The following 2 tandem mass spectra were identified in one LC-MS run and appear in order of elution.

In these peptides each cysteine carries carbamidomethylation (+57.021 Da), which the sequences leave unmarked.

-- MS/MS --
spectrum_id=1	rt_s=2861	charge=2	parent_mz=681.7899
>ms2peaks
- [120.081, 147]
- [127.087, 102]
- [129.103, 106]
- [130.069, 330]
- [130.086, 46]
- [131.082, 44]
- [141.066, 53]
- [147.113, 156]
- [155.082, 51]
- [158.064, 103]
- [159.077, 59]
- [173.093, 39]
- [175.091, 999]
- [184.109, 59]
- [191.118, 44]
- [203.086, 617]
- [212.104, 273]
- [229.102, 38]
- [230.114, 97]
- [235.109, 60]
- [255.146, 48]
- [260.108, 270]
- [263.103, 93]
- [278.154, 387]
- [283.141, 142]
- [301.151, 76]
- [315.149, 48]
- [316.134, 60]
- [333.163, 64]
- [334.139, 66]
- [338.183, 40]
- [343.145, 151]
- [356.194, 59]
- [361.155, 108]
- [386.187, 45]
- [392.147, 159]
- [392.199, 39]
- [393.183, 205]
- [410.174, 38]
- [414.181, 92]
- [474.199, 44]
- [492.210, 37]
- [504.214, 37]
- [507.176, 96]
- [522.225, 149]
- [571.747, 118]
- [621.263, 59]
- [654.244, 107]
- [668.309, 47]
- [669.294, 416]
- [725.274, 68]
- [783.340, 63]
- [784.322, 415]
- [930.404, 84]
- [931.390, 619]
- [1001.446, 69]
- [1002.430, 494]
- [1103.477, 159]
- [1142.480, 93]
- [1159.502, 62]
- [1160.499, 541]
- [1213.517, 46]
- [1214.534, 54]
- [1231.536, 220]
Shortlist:
1. MAGTAFDFEN(deam)MK - secure
Marked peaks:
* 120.081 = immonium F
* 129.103 = y1-H2O
* 130.086 = y1-NH3
* 131.082 = int GT-CO
* 141.066 = int GT-H2O
* 147.113 = y1
* 155.082 = int TA-H2O
* 159.077 = int GT
* 173.093 = int TA
* 175.091 = a2
* 203.086 = b2
* 212.104 = int AGT-H2O
* 230.114 = int AGT
* 235.109 = int FD-CO
* 260.108 = b3
* 263.103 = int FD
* 278.154 = y2
* 301.151 = int AGTA
* 333.163 = a4
* 334.139 = int AFD
* 343.145 = b4-H2O
* 361.155 = b4
* 392.147 = int DFE
* 393.183 = y3
* 410.174 = int FDF
* 414.181 = b5-H2O
* 504.214 = y4-H2O
* 507.176 = int DFEN(deam)
* 522.225 = y4
* 571.747 = y10-H2O^2
* 669.294 = y5
* 784.322 = y6
* 931.390 = y7
* 1002.430 = y8
* 1103.477 = y9
* 1142.480 = y10-H2O
* 1160.499 = y10
* 1213.517 = y11-H2O
* 1231.536 = y11

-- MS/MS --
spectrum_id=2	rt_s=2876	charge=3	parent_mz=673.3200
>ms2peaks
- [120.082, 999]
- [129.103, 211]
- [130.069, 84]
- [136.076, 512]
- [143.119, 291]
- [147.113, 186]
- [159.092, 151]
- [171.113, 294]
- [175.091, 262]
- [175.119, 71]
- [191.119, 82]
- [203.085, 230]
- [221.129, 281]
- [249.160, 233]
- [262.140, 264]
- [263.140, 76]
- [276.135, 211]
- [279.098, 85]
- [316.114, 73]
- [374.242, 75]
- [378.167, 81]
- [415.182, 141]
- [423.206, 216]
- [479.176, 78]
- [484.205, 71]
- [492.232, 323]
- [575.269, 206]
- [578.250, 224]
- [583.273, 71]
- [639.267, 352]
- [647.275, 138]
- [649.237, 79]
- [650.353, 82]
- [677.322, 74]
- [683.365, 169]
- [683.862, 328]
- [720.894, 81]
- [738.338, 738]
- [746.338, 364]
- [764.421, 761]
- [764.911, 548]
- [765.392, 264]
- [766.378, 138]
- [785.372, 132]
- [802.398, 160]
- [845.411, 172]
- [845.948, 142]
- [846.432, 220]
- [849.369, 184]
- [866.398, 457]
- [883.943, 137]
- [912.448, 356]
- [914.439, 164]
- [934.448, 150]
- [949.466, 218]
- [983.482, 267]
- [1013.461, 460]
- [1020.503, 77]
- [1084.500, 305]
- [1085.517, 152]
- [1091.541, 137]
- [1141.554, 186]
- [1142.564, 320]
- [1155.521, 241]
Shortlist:
1. VAEDYVSVAAFQVM(ox)TEDK - secure
Marked peaks:
* 120.082 = immonium F
* 129.103 = y1-H2O
* 136.076 = immonium Y
* 143.119 = a2
* 147.113 = y1
* 171.113 = b2
* 262.140 = y2
* 263.140 = int YV
* 276.135 = int FQ
* 279.098 = int DY
* 316.114 = int AED
* 378.167 = int DYV
* 415.182 = b4
* 479.176 = int AEDY
* 492.232 = y4
* 575.269 = y5-CH4SO
* 578.250 = b5
* 639.267 = y5
* 677.322 = b6
* 738.338 = y6
* 746.338 = b7-H2O
* 802.398 = y14^2
* 845.411 = b8-H2O
* 849.369 = y7-NH3
* 866.398 = y7
* 934.448 = b9
* 949.466 = y8-CH4SO
* 1013.461 = y8
* 1020.503 = y9-CH4SO
* 1084.500 = y9
* 1091.541 = y10-CH4SO
* 1155.521 = y10

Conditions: The sample was sourced from Homo sapiens. Digestion was done with trypsin. Fragmented using HCD.